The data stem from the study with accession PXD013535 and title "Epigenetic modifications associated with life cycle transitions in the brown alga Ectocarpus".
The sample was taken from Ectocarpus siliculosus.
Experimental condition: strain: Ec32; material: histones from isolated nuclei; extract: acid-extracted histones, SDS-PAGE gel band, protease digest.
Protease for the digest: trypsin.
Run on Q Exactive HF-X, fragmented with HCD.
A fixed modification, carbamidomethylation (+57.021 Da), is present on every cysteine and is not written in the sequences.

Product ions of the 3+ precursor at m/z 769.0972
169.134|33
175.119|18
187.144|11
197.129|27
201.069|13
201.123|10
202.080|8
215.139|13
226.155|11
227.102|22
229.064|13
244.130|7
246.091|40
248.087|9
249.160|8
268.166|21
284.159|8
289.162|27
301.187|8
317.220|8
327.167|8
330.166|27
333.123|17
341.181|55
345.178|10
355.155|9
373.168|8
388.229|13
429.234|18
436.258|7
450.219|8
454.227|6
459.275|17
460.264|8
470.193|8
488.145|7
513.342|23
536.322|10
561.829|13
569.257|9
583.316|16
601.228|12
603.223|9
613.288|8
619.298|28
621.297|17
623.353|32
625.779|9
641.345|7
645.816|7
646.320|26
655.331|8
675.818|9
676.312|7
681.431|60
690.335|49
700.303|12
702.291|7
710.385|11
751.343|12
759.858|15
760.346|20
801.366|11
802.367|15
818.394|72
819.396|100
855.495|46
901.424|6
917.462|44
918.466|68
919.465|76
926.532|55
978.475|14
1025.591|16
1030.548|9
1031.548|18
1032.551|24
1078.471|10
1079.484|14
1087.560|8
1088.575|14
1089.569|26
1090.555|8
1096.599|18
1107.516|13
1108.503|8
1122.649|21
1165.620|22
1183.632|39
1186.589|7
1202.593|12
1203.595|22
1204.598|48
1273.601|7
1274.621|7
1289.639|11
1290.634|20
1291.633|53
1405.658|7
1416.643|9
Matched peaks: y3 at 317.220; y5 at 513.342; y7 at 681.431; y9 at 855.495; y10 at 926.532; y11 at 1025.591; y12 at 1122.649; y12(2+) at 561.829; b2 at 215.139; b12 at 1096.599; b13 at 1183.632; b23(2+) at 1030.548; b2-H2O at 197.129; b3-H2O at 284.159; b13-H2O at 1165.620; b13-H2O(2+) at 583.316; a2 at 187.144; int PVA at 268.166; int AASP at 327.167; int VASS at 345.178; int PAPVA at 436.258; int PKPAAA at 536.322
Call: ITSTASPKPAAASPVASSPAPVAVK (0.90)
Share of listed intensity explained: 24%; Cleavages seen: 10 of 24; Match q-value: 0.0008; Protein: Uncharacterized protein (Esi_0042_0127, D7G0T4); Residues: 198-222; Species: Ectocarpus siliculosus; Neutral mass: 2304.270 Da; Termini: one end was not made by the enzyme